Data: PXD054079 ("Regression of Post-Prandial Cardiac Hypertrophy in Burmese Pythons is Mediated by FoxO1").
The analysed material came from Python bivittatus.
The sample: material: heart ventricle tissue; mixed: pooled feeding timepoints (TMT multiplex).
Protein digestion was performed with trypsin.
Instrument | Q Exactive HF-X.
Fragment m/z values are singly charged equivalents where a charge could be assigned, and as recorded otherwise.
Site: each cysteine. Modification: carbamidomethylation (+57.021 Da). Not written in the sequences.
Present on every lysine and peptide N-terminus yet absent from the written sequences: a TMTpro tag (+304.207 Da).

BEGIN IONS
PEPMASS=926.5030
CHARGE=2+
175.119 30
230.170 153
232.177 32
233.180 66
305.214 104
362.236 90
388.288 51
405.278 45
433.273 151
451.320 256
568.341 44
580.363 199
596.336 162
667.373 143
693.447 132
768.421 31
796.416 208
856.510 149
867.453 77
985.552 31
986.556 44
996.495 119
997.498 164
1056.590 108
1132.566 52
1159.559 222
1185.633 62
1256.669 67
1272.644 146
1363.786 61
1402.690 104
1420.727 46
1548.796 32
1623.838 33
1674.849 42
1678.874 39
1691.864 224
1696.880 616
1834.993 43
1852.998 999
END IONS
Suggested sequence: GAYAEAEYIEK, probability 99%
Chemical formula: C72[13C]14H132N14[15N]4O26; Theoretical neutral mass: 1850.9911 Da; Error: +0.2 ppm; Bond coverage: 10 of 10; Organism: Python bivittatus; Order taken from the database: none
Labelled peaks:
305.214: tag ion
362.236: b1
405.278: a2
433.273: b2
451.320: y1
568.341: a3
580.363: y2
596.336: b3
667.373: b4
693.447: y3
768.421: a5
796.416: b5
856.510: y4
867.453: b6
985.552: y5
996.495: b7
1056.590: y6
1159.559: b8
1185.633: y7
1256.669: y8
1272.644: b9